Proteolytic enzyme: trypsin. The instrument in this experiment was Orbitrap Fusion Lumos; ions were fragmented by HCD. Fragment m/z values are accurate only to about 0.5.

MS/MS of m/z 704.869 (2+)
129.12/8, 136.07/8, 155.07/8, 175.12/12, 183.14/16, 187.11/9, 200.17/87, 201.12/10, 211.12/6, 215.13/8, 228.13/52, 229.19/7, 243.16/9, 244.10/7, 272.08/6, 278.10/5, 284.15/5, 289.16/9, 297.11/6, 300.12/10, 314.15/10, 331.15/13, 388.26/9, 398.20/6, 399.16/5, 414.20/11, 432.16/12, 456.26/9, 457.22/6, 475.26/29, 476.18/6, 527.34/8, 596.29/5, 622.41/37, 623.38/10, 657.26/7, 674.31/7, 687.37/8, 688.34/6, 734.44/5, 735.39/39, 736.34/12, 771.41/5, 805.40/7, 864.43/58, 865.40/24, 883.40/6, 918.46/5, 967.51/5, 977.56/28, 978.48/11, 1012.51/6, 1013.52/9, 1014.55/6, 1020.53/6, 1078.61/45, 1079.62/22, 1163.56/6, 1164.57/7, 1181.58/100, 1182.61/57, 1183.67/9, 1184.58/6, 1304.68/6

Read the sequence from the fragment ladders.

Precursor (2+) at m/z 704.869: neutral mass 1407.723 Da.

y series, reading in from the C-terminus, initial value water plus a proton (19.018):
y1 175.12: +156.10 = R
y2 289.16: +114.04 = N
y3 388.26: +99.10 = V
y4 475.26: +87.00 = S
y5 622.41: +147.15 = F
y6 735.39: +112.98 = L/I
y7 864.43: +129.04 = E
y8 977.56: +113.13 = L/I
y9 1078.61: +101.05 = T
y10 1181.58: +102.97 = C
How far from the last y ion to MH+? 227.15 = a mass that would fit A + R, or K/Q + V, or L/I + N

Here is the b series, read from the N-terminus and starting from a proton (1.007):
b2 228.13: +227.12 = a mass that would fit A + R, or K/Q + V, or L/I + N
b3 331.15: +103.02 = C
b4 432.16: +101.01 = T
b6 674.31: +242.15 = a mass that would fit E + L/I, or K/Q + N

The steps fix <gap 227.12>CTLELFSVNR, where a mass stands for residues that they leave open. Read L as L or I.

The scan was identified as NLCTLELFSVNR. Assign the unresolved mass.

The gap of 227.12 is NL, calculated 227.127.
Calculated mass 1407.718 Da; observed 1407.723 Da.

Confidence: 0.99
What each peak is: 175.12 [y1], 289.16 [y2], 388.26 [y3], 475.26 [y4], 622.41 [y5], 735.39 [y6], 864.43 [y7], 977.56 [y8], 1078.61 [y9], 1181.58 [y10], 228.13 [b2], 331.15 [b3], 432.16 [b4], 674.31 [b6], 272.08 [y2-NH3], 1163.56 [y10-H2O], 1164.57 [y10-NH3], 211.12 [b2-NH3], 314.15 [b3-NH3], 414.20 [b4-H2O], 527.34 [b5-H2O], 657.26 [b6-NH3], 200.17 [a2], 476.18 [y4 iso1], 623.38 [y5 iso1], 736.34 [y6 iso1], 865.40 [y7 iso1], 978.48 [y8 iso1], 1079.62 [y9 iso1], 1182.61 [y10 iso1]